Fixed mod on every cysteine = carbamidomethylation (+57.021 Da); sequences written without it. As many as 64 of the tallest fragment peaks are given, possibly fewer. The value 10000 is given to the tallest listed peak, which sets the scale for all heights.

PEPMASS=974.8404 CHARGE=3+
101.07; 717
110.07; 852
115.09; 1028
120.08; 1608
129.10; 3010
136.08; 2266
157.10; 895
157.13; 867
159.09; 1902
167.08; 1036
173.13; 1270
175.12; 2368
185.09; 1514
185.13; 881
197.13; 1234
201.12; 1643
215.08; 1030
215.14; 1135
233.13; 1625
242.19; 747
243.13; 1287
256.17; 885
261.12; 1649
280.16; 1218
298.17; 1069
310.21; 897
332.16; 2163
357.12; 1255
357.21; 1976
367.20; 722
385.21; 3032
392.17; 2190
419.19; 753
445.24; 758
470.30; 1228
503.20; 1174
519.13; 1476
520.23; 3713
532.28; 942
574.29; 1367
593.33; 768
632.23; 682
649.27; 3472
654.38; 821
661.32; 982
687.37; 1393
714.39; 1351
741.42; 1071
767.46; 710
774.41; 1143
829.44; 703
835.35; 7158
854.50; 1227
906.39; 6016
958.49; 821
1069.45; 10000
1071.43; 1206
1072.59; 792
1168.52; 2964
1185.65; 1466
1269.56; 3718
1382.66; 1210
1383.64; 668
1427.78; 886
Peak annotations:
- 175.12: y1 +R
- 392.17: y3 +GC
- 520.23: y4 +Q
- 649.27: y5 +E
- 835.35: y6 +W
- 906.39: y7 +A
- 1069.45: y8 +Y
- 1168.52: y9 +V
- 1269.56: y10 +T
- 1382.66: y11 +L
- 242.19: b2 +IK
- 357.21: b3 +D
- 470.30: b4 +L
- 654.38: b6 +PS
- 767.46: b7 +L
- 854.50: b8 +S
- 1185.65: b11 +PYA
- 593.33: b11++
- 1427.78: b13 +LE
- 714.39: b13++
- 503.20: y4-NH3
- 157.10: int(PS-CO)
- 157.13: int(AL-CO)
- 167.08: int(PS-H2O)
- 173.13: int(SL-CO)
- 185.09: int(PS)
- 185.13: int(AL)
- 197.13: int(LT-H2O)
- 201.12: int(SL)
- 215.14: int(LT)
- 233.13: int(PY-CO)
- 243.13: int(LE)
- 261.12: int(PY)
- 280.16: int(LPS-H2O)
- 298.17: int(LPS)
- 332.16: int(PYA)
- 385.21: int(PSLS)
- 419.19: int(SPYA)
- 445.24: int(PYAL)
- 574.29: int(PYALE)
- 687.37: int(PYALEL)
- 101.07: imm Q
- 136.08: imm Y
- 159.09: imm W
Leading candidate: IKDLPSLSPYALELLTVYAWEQGCR (99%)
Stretches of unproven order: I1-K2, P5-S6, P9-A11, L12-E13, G23-C24

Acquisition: Biological source: Homo sapiens. Sample details: material: peripheral blood mononuclear cells; treatment: untreated control; extract: cytoplasmic proteins; method: LC-MS/MS, Q Exactive. The enzyme used for digestion was trypsin. Fragmentation: HCD.